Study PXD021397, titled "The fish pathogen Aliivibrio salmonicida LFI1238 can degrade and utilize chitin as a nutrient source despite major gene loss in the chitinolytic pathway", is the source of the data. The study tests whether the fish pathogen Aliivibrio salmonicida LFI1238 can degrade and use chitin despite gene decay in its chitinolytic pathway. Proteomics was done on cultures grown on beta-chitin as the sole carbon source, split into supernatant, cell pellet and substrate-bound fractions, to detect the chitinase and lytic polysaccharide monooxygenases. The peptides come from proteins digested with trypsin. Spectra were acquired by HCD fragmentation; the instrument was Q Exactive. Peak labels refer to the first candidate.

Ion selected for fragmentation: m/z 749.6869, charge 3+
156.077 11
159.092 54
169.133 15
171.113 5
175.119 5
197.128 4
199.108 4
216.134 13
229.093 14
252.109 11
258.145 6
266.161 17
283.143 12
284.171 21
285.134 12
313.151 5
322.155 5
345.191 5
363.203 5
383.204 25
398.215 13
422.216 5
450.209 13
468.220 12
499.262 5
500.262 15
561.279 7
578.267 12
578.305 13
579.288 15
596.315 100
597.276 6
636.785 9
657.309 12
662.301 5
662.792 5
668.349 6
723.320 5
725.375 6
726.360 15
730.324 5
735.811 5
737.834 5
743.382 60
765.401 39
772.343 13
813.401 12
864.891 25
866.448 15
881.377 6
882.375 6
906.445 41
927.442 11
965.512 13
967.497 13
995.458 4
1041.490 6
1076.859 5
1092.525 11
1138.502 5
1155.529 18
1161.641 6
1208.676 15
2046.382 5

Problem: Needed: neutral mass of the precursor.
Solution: 2246.039 Da, i.e. (m/z − 1.00728) × 3.

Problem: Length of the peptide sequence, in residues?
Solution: Length: 19 residues.

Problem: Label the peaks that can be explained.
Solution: 284.171 -> y2, 398.215 -> y3, 499.262 -> y4, 596.315 -> y5, 743.382 -> y6, 906.445 -> y7, 1092.525 -> y8, 216.134 -> b2, 363.203 -> b3, 500.262 -> b4, 813.401 -> b8, 927.442 -> b9, 1041.490 -> b10, 1155.529 -> b11, 578.267 -> b11++, 266.161 -> y2-H2O, 578.305 -> y5-H2O, 579.288 -> y5-NH3, 725.375 -> y6-H2O, 726.360 -> y6-NH3, 199.108 -> b2-NH3, 345.191 -> b3-H2O, 1138.502 -> b11-NH3, 662.301 -> b12-H2O++, 662.792 -> b12-NH3++, 229.093 -> internal NN, 252.109 -> internal NH, 285.134 -> internal FH, 313.151 -> internal PTN, 450.209 -> internal PTNH, 159.092 -> immonium W

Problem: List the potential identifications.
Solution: SKFHGNAANNNWYFPTNHK (0.99)

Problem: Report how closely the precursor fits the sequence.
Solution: We calculate m/z 749.6875, so the error is -0.8 ppm.

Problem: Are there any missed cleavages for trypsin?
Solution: Total missed: 1 (after K2).

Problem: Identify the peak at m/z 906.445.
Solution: The signal at m/z 906.445 is annotated y7: the last 7 residues (YFPTNHK), charge 1+.

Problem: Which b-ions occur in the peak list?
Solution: b2, b3, b4, b8, b9, b10 and b11.